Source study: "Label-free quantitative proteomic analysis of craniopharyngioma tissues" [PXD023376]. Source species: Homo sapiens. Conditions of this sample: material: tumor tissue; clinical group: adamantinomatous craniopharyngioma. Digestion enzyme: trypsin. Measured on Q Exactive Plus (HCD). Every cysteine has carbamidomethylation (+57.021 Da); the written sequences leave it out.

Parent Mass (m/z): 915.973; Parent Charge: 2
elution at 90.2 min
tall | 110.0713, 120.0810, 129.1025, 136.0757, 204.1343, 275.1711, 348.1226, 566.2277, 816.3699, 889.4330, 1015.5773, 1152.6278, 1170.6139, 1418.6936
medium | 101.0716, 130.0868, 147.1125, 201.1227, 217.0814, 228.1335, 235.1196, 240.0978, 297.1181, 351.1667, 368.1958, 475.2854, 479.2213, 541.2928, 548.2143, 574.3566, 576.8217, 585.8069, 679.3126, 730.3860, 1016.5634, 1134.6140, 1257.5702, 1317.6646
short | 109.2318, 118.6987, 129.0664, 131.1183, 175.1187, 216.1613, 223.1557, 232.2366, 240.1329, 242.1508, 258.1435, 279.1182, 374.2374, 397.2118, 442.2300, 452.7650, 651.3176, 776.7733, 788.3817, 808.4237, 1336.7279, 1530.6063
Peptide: SEMFAIHPTSGVVTVAGK (prob. 0.99)
PTMs: none | Formula: C81H131N21O25S | Calculated mass: 1829.9346 Da | Bonds covered: 11 of 17 | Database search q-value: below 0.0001 | Source protein: Protocadherin Fat 2 (FAT2, Q9NYQ8) | Location: 191-208 | Observed mass: 1829.931 Da
Fragment assignments: int AG-28 = 101.0716, imm(H) = 110.0713, imm(F) = 120.0810, int AG = 129.0664, y1-18 = 129.1025, y1-17 = 130.0868, y1 = 147.1125, int VT = 201.1227, y2 = 204.1343, b2 = 217.0814, int VAG = 228.1335, int HP = 235.1196, y3-17 = 258.1435, y3 = 275.1711, int MF = 279.1182, b3 = 348.1226, y4 = 374.2374, int PTSGV = 442.2300, y5 = 475.2854, b5-18 = 548.2143, b5 = 566.2277, y6 = 574.3566, y12^2 = 576.8217, a6 = 651.3176, b6 = 679.3126, b7 = 816.3699, y11 = 1015.5773, y12 = 1152.6278